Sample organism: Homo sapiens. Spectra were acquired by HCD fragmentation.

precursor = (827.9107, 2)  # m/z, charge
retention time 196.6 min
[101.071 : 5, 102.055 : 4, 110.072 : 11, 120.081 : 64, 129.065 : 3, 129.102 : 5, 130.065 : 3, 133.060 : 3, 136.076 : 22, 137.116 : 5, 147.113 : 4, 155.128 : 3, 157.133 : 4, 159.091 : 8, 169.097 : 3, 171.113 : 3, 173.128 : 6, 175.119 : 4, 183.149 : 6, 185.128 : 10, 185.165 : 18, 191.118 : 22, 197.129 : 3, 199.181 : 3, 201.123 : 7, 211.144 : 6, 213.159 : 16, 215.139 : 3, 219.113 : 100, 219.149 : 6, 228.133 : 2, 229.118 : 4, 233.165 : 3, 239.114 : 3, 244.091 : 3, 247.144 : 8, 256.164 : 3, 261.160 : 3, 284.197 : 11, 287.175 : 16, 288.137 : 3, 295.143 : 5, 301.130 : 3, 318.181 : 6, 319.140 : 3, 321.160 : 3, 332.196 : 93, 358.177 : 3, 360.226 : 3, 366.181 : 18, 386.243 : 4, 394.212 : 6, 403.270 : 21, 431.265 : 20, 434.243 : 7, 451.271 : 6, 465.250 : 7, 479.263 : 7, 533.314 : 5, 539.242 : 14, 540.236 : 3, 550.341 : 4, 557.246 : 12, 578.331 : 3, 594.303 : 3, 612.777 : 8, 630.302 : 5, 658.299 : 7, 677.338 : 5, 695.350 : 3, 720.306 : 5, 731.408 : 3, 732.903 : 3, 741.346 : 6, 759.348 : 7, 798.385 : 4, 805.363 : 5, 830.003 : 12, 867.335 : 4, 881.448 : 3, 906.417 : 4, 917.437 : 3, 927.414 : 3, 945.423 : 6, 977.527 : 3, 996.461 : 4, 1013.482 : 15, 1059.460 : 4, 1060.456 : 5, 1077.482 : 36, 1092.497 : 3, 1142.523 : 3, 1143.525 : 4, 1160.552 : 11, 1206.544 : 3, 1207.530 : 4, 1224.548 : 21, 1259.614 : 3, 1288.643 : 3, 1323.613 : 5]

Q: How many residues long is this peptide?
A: Residue count: 13.

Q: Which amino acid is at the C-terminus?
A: Asparagine [N].

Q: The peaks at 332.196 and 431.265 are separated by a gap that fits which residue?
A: With a residue mass of 99.068, valine (V) matches the gap of 99.069.

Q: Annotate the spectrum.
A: 133.060 -> y1 +N; 319.140 -> y2 +W; 557.246 -> y4 +HT; 720.306 -> y5 +Y; 867.335 -> y6 +M[Oxidation]; 1077.482 -> y8 +PL; 539.242 -> y8(2+); 1224.548 -> y9 +F; 612.777 -> y9(2+); 1323.613 -> y10 +V; 219.113 -> b2 +FA; 332.196 -> b3 +L; 431.265 -> b4 +V; 578.331 -> b5 +F; 301.130 -> y2-18; 1013.482 -> y8-64; 1059.460 -> y8-18; 1060.456 -> y8-17; 1160.552 -> y9-64; 1206.544 -> y9-18; 1207.530 -> y9-17; 1259.614 -> y10-64; 191.118 -> a2; 403.270 -> a4; 550.341 -> a5; 157.133 -> internal-AL-28; 183.149 -> internal-PL-28; 185.128 -> internal-AL; 185.165 -> internal-LV-28; 211.144 -> internal-PL; 213.159 -> internal-LV; 219.149 -> internal-VF-28; 239.114 -> internal-HT; 247.144 -> internal-VF; 284.197 -> internal-ALV; 358.177 -> internal-PLM[Oxidation]; 360.226 -> internal-LVF; 658.299 -> internal-PLM[Oxidation]YH; 759.348 -> internal-PLM[Oxidation]YHT; 110.072 -> immonium H; 120.081 -> immonium F; 136.076 -> immonium Y; 159.091 -> immonium W

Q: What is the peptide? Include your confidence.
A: FALVFPLM[Oxidation]YHTWN 0.99